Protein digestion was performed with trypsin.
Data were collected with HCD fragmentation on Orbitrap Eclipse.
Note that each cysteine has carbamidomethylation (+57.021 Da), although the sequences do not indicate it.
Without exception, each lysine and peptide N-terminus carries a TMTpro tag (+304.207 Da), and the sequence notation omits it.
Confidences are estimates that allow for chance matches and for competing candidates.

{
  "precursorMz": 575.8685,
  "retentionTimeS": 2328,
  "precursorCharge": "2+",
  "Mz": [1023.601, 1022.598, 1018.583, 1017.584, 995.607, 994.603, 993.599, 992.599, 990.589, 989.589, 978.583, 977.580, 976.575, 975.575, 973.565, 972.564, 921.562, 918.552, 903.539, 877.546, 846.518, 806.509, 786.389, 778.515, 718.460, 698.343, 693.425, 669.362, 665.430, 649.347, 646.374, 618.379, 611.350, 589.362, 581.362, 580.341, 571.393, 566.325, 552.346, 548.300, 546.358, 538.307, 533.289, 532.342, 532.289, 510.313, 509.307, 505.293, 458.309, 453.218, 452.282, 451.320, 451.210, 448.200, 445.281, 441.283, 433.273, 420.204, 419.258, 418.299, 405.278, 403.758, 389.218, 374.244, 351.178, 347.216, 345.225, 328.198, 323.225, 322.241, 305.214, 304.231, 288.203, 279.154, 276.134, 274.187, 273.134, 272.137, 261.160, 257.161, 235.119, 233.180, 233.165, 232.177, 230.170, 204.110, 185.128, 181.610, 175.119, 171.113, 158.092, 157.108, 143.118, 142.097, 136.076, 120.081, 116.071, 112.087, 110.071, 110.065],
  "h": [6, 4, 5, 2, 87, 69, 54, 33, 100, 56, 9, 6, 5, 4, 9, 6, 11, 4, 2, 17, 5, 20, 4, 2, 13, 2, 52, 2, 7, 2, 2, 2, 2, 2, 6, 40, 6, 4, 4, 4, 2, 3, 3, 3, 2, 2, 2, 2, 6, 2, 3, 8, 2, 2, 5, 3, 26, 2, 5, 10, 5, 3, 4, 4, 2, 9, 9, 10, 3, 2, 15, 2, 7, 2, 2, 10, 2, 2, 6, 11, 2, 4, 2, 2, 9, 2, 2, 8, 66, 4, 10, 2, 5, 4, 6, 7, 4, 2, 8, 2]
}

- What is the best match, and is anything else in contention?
  QFLIAVR
ID confidence: 99%

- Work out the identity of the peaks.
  {"y1 +R": 175.119, "y2 +V": 274.187, "y3 +A": 345.225, "y4 +I": 458.309, "y5 +L": 571.393, "y6 +F": 718.460, "b1 +Q": 433.273, "b2 +F": 580.341, "b3 +L": 693.425, "b4 +I": 806.509, "b5 +A": 877.546, "y1-H2O": 157.108, "y1-NH3": 158.092, "y2-NH3": 257.161, "y3-NH3": 328.198, "y4-NH3": 441.283, "a1": 405.278, "a2": 552.346, "a3": 665.430, "a4": 778.515, "int FLI": 374.244, "int FLIA": 445.281, "imm(R-NH3)": 112.087, "imm(F)": 120.081, "cleaved tag": 305.214}

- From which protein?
  Flap endonuclease 1 (FEN1, P39748), residues 41 to 47.

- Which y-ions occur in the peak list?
  y1, y2, y3, y4, y5 and y6.